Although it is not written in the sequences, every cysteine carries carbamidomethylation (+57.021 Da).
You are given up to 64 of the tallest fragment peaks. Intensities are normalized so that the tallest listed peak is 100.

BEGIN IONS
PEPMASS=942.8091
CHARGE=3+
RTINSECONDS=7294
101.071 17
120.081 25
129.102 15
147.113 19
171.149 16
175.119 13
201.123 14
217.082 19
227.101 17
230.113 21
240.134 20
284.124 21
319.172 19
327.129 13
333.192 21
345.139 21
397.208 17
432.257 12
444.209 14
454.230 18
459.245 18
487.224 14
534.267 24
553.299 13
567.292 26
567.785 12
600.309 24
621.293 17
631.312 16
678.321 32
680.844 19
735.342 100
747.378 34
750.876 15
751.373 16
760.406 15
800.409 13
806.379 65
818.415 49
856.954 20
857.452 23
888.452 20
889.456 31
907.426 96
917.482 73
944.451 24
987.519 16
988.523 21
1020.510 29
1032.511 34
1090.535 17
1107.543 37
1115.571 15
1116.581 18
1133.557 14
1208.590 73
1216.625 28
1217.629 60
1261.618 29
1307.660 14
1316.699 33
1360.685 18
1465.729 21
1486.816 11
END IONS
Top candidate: SRQDLFAVDTQVGTVTSLTAGGSGGSWK via the M+1 peak (very likely, 90%)
Elemental formula: C121H193N35O43
Cleavages seen: 21 of 27
Organism: Homo sapiens
Ion assignments: y8 = 735.342 | y10 = 907.426 | b8 = 917.482 | y13 = 1208.590 | y9 = 806.379 | b7 = 818.415 | y12 = 1107.543 | b9 = 1032.511 | b6 = 747.378 | y7 = 678.321 | y11 = 1020.510 | b11 = 1261.618 | immonium F = 120.081 | b5 = 600.309 | y5 = 534.267 | int. TQ = 230.113 | y2 = 333.192 | int. DTQ = 345.139 | y16 = 1465.729 | y19-18^2 = 888.452 | y1 = 147.113 | b12^2 = 680.844 | int. DT = 217.082 | b12 = 1360.685 | b8^2 = 459.245 | y6 = 621.293 | immonium Q = 101.071 | b11^2 = 631.312 | b14-17^2 = 751.373 | b14-18^2 = 750.876 | y1-18 = 129.102 | int. VDTQ = 444.209 | y14 = 1307.660 | b10 = 1133.557 | int. TV = 201.123 | b4 = 487.224 | int. DTQ-18 = 327.129 | b7-18 = 800.409

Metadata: Organism: Homo sapiens. The peptides come from proteins digested with trypsin. How were the ions fragmented? By HCD.